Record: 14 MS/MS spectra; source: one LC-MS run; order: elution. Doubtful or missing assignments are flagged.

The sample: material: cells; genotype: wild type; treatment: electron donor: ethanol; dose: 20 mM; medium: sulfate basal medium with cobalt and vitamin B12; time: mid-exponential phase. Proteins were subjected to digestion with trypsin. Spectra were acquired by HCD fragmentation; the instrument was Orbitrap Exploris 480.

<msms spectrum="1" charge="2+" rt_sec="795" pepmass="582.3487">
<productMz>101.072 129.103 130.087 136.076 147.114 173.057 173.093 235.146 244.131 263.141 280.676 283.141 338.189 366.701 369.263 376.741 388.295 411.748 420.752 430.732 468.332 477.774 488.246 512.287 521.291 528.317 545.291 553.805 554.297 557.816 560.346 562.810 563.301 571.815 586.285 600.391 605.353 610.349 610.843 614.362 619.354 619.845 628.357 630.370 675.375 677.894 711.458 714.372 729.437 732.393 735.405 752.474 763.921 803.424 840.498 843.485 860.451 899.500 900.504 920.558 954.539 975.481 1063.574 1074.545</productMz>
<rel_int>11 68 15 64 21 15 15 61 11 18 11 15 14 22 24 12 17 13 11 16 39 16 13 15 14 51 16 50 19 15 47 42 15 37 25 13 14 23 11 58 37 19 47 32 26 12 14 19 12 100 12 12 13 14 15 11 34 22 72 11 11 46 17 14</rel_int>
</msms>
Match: TAAPAPVAAVPAK
Confidence: fairly high, 90%
Close rivals: none close
Annotated peaks:
- 129.103: y1-H2O
- 130.087: y1-NH3
- 147.114: y1
- 173.093: b2
- 244.131: b3
- 376.741: y8++
- 752.474: y8
- 920.558: y10

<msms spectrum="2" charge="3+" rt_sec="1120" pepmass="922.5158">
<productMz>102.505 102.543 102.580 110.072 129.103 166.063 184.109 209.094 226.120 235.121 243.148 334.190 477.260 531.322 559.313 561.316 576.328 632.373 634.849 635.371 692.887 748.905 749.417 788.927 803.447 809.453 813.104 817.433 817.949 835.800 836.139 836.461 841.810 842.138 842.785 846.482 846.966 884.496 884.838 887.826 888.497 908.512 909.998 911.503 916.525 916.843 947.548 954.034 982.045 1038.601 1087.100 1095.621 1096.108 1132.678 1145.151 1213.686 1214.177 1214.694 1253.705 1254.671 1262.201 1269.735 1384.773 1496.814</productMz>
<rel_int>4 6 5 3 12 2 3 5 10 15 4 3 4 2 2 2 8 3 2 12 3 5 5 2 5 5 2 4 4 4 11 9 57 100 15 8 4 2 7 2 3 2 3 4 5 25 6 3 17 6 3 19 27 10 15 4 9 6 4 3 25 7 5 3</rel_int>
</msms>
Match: NKPHVNIGTIGHIDHGKTTLTAAITR
Confidence: high, 99%
Close rivals: none close
Annotated peaks:
- 110.072: Imm-H
- 226.120: b2-NH3
- 235.121: internal-PH
- 243.148: b2
- 334.190: internal-PHV
- 477.260: b4
- 531.322: y5
- 559.313: b5-NH3
- 561.316: internal-PHVNI
- 576.328: b5
- 632.373: y6
- 634.849: b12++
- 635.371: y12++
- 692.887: y13++
- 748.905: b14++
- 749.417: y14++
- 803.447: b7
- 809.453: y15-NH3++
- 817.433: b15++
- 817.949: y15++
- 846.482: y16++
- 884.496: y25+++
- 909.998: b17++
- 916.525: p-H2O+++
- 916.843: p-NH3+++
- 947.548: y9
- 982.045: y19++
- 1038.601: y20++
- 1087.100: y21-NH3++
- 1095.621: y21++
- 1132.678: y11
- 1145.151: y22++
- 1213.686: y23++
- 1253.705: y24-NH3++
- 1262.201: y24++
- 1269.735: y12
- 1384.773: y13
- 1496.814: b14

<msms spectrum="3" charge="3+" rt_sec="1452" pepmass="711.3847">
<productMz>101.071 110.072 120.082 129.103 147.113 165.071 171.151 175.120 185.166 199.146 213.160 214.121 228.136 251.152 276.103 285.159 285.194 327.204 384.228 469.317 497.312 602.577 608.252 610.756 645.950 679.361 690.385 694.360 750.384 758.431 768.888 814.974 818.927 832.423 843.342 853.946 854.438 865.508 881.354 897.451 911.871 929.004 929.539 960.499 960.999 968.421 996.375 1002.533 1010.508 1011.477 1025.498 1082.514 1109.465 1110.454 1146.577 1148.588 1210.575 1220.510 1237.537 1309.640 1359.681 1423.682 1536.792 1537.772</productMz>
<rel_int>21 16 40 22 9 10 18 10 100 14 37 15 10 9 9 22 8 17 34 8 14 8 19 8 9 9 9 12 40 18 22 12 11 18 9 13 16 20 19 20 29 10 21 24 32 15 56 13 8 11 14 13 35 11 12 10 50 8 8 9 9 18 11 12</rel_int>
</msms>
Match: IVGGVAVINVGAATETEM[Oxidation]KEK
Confidence: high, 99%
Close rivals: none close
Annotated peaks:
- 129.103: y1-H2O
- 147.113: y1
- 185.166: a2
- 213.160: b2
- 214.121: internal-VGG
- 228.136: internal-GVA
- 285.159: internal-GGVA
- 327.204: b4
- 384.228: internal-INVG
- 469.317: a6
- 497.312: b6
- 768.888: y14++
- 853.946: y16++
- 929.004: b19++
- 960.499: y19++
- 960.999: y19++ M+1
- 1011.477: y8
- 1082.514: y9
- 1146.577: y11-CH4SO
- 1210.575: y11
- 1309.640: y12
- 1359.681: y13-CH4SO
- 1423.682: y13
- 1536.792: y14

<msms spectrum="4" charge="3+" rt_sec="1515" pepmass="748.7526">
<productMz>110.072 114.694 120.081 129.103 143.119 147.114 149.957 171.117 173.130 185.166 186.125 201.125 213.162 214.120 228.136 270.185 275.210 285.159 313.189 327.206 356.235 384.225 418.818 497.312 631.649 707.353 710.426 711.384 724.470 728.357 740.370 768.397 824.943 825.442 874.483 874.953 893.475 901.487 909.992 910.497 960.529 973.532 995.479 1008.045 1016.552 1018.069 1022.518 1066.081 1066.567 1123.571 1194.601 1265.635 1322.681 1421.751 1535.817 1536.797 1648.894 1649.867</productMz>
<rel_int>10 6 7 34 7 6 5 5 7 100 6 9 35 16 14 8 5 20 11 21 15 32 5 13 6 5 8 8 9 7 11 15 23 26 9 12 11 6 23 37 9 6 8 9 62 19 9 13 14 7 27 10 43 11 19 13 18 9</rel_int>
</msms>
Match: IVGGVAVINVGAATETEMKEKK
Confidence: high, 99%
Close rivals: none close
Annotated peaks:
- 129.103: y1-H2O
- 147.114: y1
- 185.166: a2
- 186.125: internal-NV-CO
- 213.162: b2
- 214.120: internal-NV
- 228.136: internal-IN
- 270.185: b3
- 275.210: y2
- 285.159: internal-GGVA
- 313.189: internal-VGGV
- 327.206: b4
- 384.225: internal-INVG
- 497.312: b6
- 711.384: y13++
- 768.397: y14++
- 824.943: y15++
- 825.442: y15++ M+1
- 874.483: y16++
- 893.475: y7
- 901.487: y17-NH3++
- 909.992: y17++
- 910.497: y17++ M+1
- 1008.045: y20-NH3++
- 1016.552: y20++
- 1022.518: y8
- 1066.081: y21++
- 1123.571: y9
- 1194.601: y10
- 1265.635: y11
- 1322.681: y12
- 1421.751: y13
- 1648.894: y15

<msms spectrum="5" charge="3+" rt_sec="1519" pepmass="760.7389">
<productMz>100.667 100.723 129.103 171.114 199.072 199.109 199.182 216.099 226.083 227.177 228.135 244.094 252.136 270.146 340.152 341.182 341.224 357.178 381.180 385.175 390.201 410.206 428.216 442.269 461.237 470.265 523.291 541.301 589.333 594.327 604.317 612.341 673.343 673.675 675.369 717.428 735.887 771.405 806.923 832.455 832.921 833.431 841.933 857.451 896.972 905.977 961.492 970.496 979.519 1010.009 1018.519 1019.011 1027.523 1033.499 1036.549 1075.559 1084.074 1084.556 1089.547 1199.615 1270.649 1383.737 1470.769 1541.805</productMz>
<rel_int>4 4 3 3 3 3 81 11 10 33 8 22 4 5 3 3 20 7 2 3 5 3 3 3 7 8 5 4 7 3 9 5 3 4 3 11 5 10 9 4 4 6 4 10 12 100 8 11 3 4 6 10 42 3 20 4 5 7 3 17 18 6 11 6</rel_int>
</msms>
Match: IINEPTAASLAYGFDKKANEK
Confidence: high, 99%
Close rivals: none close
Annotated peaks:
- 129.103: y1-H2O
- 171.114: internal-PT-CO
- 199.109: internal-PT
- 199.182: a2
- 216.099: internal-NE-CO
- 226.083: internal-NE-H2O
- 227.177: b2
- 228.135: internal-IN
- 244.094: internal-NE
- 252.136: internal-PTA-H2O
- 270.146: internal-PTA
- 341.182: internal-PTAA
- 341.224: b3
- 357.178: internal-INE
- 390.201: y3
- 428.216: internal-PTAAS
- 442.269: a4
- 461.237: y4
- 470.265: b4
- 541.301: internal-PTAASL
- 589.333: y5
- 717.428: y6
- 735.887: y13++
- 771.405: y14++
- 806.923: y15++
- 832.455: y7
- 857.451: y16++
- 896.972: y17-H2O++
- 905.977: y17++
- 961.492: y18-H2O++
- 970.496: y18++
- 979.519: y8
- 1019.011: y19-NH3++
- 1027.523: y19++
- 1036.549: y9
- 1075.559: y20-NH3++
- 1199.615: y10
- 1270.649: y11
- 1383.737: y12
- 1470.769: y13
- 1541.805: y14

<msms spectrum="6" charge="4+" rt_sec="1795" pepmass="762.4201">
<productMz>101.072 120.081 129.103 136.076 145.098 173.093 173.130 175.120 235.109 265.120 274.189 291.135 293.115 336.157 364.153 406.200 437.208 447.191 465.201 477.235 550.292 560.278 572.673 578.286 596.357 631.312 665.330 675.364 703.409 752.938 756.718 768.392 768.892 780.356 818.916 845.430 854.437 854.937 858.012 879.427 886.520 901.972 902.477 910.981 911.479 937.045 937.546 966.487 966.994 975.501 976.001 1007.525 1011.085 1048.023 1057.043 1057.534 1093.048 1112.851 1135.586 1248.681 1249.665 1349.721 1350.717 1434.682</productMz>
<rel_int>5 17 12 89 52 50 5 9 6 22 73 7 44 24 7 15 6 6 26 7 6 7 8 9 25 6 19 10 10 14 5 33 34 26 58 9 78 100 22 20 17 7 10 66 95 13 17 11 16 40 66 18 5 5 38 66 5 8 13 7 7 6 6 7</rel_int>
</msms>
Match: AESKPTPQSTFTGPIVVDPITRIEGHLR
Confidence: fairly high, 90%
Close rivals: none close
Annotated peaks:
- 101.072: Imm-Q
- 120.081: Imm-F
- 173.093: a2
- 175.120: y1
- 596.357: y10++
- 703.409: y12++
- 752.938: y13++
- 858.012: y15++
- 886.520: y16++
- 937.045: y17++
- 937.546: y17++ M+1
Likely co-fragmented peptide: TAYELATGETLQKVDFEDVR, 3+, precursor 762.38. Ions: y2 274.189, b3 336.157, b4 465.201, b5 578.286, y5 665.330, y6 780.356, y7 879.427, y8 1007.525, y9 1135.586, y11 1349.721

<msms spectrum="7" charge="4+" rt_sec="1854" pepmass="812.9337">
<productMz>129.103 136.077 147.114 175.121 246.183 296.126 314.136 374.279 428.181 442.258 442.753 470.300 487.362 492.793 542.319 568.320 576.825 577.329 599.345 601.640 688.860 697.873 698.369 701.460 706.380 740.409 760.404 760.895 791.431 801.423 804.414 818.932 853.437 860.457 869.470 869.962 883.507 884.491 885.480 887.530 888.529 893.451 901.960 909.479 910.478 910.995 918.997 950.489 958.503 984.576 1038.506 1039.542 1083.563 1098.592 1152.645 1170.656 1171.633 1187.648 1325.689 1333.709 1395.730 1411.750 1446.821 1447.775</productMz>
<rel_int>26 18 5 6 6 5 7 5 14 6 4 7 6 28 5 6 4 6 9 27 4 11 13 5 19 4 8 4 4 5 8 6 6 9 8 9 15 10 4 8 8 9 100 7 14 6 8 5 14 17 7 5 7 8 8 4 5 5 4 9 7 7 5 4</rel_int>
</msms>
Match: VRLTNGIEVTSYIPGEGHNLQEHSVVMIR
Confidence: fairly high, 90%
Close rivals: none close
Annotated peaks:
- 136.077: Imm-Y
- 175.121: y1
- 442.258: b8++
- 470.300: b4
- 542.319: b10++
- 576.825: b11-H2O++
- 577.329: b11-NH3++
- 601.640: y16+++
- 760.404: y13++
- 853.437: y15++
- 883.507: b8
- 885.480: b17-NH3++
- 893.451: y16-NH3++
- 901.960: y16++
- 958.503: y17++
- 1083.563: y19++
- 1098.592: y9
- 1152.645: b11-H2O
- 1170.656: b11
- 1325.689: y11
- 1333.709: b12
- 1446.821: b13

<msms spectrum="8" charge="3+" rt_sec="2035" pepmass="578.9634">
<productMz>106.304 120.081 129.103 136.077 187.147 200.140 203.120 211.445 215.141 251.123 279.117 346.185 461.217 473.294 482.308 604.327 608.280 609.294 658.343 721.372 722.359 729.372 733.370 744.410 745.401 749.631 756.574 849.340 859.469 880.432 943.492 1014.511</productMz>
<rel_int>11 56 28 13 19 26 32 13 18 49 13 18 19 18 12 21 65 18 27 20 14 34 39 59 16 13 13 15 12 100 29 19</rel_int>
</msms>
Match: RMLQEAVDALFDNGR
Confidence: fairly high, 90%
Close rivals: none close
Annotated peaks:
- 120.081: Imm-F
- 346.185: y3
- 461.217: y4
- 608.280: y5
- 658.343: b5
- 721.372: y6
- 729.372: b6
- 1014.511: b9

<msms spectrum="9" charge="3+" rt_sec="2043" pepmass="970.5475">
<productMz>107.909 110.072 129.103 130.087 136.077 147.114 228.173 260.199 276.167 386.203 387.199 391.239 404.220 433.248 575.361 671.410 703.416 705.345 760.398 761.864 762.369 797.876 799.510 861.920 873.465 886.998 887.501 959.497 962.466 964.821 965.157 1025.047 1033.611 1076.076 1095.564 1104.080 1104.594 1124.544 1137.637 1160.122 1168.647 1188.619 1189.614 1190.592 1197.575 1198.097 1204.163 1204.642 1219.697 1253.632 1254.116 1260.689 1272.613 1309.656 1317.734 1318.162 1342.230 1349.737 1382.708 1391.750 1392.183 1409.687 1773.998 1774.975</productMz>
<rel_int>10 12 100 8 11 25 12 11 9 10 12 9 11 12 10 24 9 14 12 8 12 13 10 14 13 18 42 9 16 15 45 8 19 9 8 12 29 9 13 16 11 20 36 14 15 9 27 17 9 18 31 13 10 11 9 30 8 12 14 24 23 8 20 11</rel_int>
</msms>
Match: VKYLAQGTLYPDVIESVSFKGPSAVIK
Confidence: fairly high, 90%
Close rivals: none close
Annotated peaks:
- 129.103: y1-H2O
- 130.087: y1-NH3
- 136.077: Imm-Y
- 147.114: y1
- 228.173: b2
- 260.199: y2
- 391.239: b3
- 575.361: b5
- 671.410: y7
- 703.416: b6
- 799.510: y8
- 886.998: y17++
- 1033.611: y10
- 1137.637: b10
- 1188.619: b22-NH3++
- 1219.697: y12
- 1349.737: b12

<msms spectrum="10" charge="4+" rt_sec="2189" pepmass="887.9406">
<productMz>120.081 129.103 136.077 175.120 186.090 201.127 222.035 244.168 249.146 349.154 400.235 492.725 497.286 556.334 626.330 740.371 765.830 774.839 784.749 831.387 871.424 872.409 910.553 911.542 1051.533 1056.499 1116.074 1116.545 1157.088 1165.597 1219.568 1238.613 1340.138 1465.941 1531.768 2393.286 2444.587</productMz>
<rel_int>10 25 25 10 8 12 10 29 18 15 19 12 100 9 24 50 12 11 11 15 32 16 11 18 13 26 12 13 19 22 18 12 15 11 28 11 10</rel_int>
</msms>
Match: EGNDLYHEFKEADILGKASLVYGQMNEPPGAR
Confidence: fairly high, 90%
Close rivals: none close
Annotated peaks:
- 120.081: Imm-F
- 136.077: Imm-Y
- 175.120: y1
- 186.090: internal-GQ
- 201.127: internal-SL
- 249.146: y5++
- 349.154: internal-YGQ
- 400.235: y4
- 497.286: y5
- 626.330: y6
- 740.371: y7
- 765.830: b13-H2O++
- 774.839: b13++
- 831.387: b14++
- 871.424: y8
- 1056.499: y10
- 1116.074: b20++
- 1157.088: b21-NH3++
- 1165.597: b21++
- 1219.568: y11
- 1238.613: b22-NH3++

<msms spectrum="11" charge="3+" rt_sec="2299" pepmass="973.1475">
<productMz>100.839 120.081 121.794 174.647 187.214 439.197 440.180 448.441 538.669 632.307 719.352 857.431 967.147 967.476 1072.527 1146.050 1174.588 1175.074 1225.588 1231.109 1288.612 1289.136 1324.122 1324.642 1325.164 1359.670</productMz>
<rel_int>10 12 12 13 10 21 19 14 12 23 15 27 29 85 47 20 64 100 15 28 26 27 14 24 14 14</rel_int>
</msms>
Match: QAAADLGFSLDDLAEEERDAGLGNGGLGR
Confidence: fairly high, 90%
Close rivals: none close
Annotated peaks:
- 120.081: Imm-F
- 439.197: b5-H2O
- 440.180: b5-NH3
- 857.431: y17++
- 967.147: p-H2O+++
- 967.476: p-NH3+++
- 1072.527: y21++
- 1146.050: y22++
- 1231.109: y24++
- 1288.612: y25++
- 1324.122: y26++
- 1359.670: y27++

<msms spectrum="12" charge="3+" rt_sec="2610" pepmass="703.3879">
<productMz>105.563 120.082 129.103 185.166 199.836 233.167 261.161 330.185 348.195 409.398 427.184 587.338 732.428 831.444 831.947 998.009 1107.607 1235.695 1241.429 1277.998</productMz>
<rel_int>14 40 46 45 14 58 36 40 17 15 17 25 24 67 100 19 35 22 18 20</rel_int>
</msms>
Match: IFSVPDDVKFLDTLELTR
Confidence: fairly high, 90%
Close rivals: none close
Annotated peaks:
- 120.082: Imm-F
- 233.167: a2
- 261.161: b2
- 330.185: b3-H2O
- 348.195: b3
- 427.184: internal-VPDD
- 732.428: y6
- 831.444: y14++
- 831.947: y14++ M+1
- 1107.607: y9
- 1235.695: y10

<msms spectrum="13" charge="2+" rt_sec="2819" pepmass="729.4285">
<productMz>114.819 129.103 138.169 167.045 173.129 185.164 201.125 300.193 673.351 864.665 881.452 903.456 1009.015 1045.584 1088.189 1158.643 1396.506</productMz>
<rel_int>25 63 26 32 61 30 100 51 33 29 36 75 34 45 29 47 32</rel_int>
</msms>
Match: TVVLMELINNIAK
Confidence: fairly high, 90%
Close rivals: none close
Annotated peaks:
- 129.103: y1-H2O
- 173.129: a2
- 201.125: b2
- 300.193: b3
- 673.351: b6
- 1045.584: y9
- 1158.643: y10

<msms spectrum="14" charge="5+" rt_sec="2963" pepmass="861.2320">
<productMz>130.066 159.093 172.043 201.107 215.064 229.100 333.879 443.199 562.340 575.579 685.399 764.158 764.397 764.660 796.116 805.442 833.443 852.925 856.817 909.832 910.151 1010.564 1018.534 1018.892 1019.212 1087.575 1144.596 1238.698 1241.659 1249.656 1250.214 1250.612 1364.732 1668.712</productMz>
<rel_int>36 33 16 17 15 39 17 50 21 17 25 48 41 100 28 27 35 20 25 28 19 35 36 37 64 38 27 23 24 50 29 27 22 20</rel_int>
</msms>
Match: TGNEAMTTADWAPMVDISEDENAFLLKLDLPEVPKDAVR
Confidence: low, 60%
Close rivals: none close
Annotated peaks:
- 159.093: Imm-W
- 443.199: internal-PMVD
- 685.399: y6
- 833.443: y22+++
- 1010.564: y9
- 1018.534: y27+++
- 1249.656: y22++